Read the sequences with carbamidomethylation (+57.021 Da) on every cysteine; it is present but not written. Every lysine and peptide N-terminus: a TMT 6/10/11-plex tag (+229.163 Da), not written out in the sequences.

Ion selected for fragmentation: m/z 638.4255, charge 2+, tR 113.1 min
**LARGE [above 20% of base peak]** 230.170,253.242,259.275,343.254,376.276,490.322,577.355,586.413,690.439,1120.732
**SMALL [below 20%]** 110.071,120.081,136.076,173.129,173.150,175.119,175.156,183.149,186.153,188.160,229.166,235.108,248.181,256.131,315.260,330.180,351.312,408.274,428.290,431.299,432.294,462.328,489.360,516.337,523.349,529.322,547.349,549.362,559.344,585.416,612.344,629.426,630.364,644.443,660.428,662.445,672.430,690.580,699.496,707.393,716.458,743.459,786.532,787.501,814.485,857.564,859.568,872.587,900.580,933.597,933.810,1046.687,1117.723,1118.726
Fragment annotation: 376.28 (y1+ +K), 489.36 (y2+ +I), 586.41 (y3+ +P), 699.50 (y4+ +L), 786.53 (y5+ +S), 933.60 (y6+ +F), 343.25 (b1+ +L), 490.32 (b2+ +F), 577.36 (b3+ +S), 690.44 (b4+ +L), 900.58 (b6+ +PI), 559.34 (b3-H2O+), 672.43 (b4-H2O+), 315.26 (a1+), 462.33 (a2+), 549.36 (a3+), 662.45 (a4+), 872.59 (a6+), 629.43 (parent-H2O++), 235.11 (FS internal), 120.08 (imm F), 230.17 (intact tag)
Candidate: LFSLPIK [99%]
Molecular formula: C57[13C]8H108N10[15N]2O13; Calculated monoisotopic mass: 1274.8368 Da; Explained intensity: 58%; Backbone bonds with an ion: 6 of 6; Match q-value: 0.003; Cleavage: one end was not made by the enzyme; Residues whose order the peaks leave open: none

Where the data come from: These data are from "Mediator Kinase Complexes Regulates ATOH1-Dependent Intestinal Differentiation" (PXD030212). Sample: Mus musculus. Sample conditions: material: small intestinal organoids. Proteins were digested with trypsin. Acquired on Orbitrap Exploris 480.